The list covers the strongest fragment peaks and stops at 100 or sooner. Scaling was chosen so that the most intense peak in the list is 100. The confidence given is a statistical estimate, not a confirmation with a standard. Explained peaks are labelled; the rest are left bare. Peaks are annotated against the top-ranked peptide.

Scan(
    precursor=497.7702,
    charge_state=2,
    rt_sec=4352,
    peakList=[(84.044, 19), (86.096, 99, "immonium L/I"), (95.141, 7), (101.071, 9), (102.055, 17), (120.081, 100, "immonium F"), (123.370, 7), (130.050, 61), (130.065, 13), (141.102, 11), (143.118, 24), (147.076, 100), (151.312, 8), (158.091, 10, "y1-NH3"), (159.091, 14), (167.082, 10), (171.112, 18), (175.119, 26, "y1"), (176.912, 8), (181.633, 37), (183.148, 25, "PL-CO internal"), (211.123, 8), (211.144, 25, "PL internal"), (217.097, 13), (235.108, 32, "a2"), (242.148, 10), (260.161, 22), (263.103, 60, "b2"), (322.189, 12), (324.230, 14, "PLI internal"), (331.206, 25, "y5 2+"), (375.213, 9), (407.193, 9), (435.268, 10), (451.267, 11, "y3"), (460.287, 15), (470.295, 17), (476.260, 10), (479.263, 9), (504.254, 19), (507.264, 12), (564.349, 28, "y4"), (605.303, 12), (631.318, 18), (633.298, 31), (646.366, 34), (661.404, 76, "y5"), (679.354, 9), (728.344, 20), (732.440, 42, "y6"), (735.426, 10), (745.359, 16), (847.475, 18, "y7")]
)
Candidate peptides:
- FDAPLIYR, almost certain, 99%
Modifications: none; Precursor error: -2.5 ppm; Bonds covered: 6 of 7; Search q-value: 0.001; Precursor neutral mass: 993.526 Da

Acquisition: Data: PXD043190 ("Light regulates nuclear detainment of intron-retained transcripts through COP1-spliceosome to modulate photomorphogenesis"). The sample is from Arabidopsis thaliana. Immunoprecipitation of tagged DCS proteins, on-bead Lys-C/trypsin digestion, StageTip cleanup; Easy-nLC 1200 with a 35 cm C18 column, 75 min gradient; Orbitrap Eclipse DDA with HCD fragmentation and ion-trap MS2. Sample details: genotype: DCS2 overexpression (YFP tag); treatment: immunoprecipitation bait DCS2 (YFP tag). enzyme=trypsin. Tandem mass spectra were obtained by HCD.